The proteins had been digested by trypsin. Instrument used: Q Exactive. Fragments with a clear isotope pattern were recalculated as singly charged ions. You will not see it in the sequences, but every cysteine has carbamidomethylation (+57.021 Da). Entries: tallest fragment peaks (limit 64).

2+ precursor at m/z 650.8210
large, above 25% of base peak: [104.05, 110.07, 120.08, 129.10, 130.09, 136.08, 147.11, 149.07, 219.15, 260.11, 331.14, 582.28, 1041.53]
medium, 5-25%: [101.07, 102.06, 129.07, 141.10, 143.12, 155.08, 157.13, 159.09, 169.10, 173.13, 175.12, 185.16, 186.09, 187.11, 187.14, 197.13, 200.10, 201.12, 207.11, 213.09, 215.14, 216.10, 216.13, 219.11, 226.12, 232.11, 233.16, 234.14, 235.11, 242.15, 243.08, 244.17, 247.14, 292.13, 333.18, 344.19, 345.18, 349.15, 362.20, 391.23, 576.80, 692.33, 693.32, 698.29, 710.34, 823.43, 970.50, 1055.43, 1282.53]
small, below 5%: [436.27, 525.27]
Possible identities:
* MQAFLQGYQSK [99%]
Modifications: none
Elemental formula: C58H89N15O17S
Calculated mass: 1299.6282 Da
Precursor error: -0.5 ppm
Intensity explained: 67%
Bond coverage: 9 of 10
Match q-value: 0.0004
Annotated peaks:
104.05 → imm M
120.08 → imm F
260.11 → b2
129.10 → y1-18
136.08 → imm Y
331.14 → b3
582.28 → y5
1041.53 → y9
147.11 → y1
130.09 → y1-17
243.08 → b2-17
823.43 → y7
234.14 → y2
101.07 → imm Q
970.50 → y8
693.32 → y6-17
345.18 → y3-17
344.19 → y3-18
710.34 → y6
219.11 → int AF
242.15 → int LQ
200.10 → int QA
362.20 → y3
692.33 → y6-18
216.10 → int QS
186.09 → int QG
292.13 → int YQ
349.15 → int QGY
216.13 → y2-18
232.11 → a2
525.27 → y4